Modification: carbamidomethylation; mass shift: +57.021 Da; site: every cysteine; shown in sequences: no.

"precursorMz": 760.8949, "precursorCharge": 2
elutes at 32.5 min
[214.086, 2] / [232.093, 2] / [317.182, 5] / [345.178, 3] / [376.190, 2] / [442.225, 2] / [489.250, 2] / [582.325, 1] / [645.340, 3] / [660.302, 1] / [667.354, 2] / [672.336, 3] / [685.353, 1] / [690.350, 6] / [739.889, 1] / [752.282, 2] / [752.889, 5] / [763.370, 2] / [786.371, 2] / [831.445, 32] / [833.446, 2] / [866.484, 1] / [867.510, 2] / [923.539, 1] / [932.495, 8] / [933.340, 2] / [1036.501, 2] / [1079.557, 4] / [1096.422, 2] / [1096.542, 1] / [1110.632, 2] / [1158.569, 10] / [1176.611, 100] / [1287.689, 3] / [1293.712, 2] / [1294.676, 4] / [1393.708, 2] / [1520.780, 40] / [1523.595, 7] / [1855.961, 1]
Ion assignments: 214.09 [b3-H2O+]; 232.09 [b3+]; 317.18 [a4+]; 345.18 [b4+]; 442.23 [b5+]; 645.34 [y11++]; 672.34 [b7-H2O+]; 690.35 [b7+]; 831.45 [y7+]; 932.50 [y8+]; 1079.56 [y9+]; 1176.61 [y10+]; 1520.78 [prec+]
Assignment: SSGLPFTPSNLCIK [probable, 90%]
Modified residues: only the fixed ones
Molecular formula: C67H109N17O21S
Stretches of unproven order: S1-G3, P8-K14

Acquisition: Sample source (organism): Phytophthora nicotianae. Conditions of this sample: material: zoospore flagella membrane fraction; time: zoospore stage; medium: V8 liquid medium, then 2% water agar for 7 days, zoospores released in water; extract: membrane-enriched (Mem-PER), SDS-PAGE gel band in-gel tryptic digest. Proteins were proteolysed with trypsin. The data come from timsTOF Pro.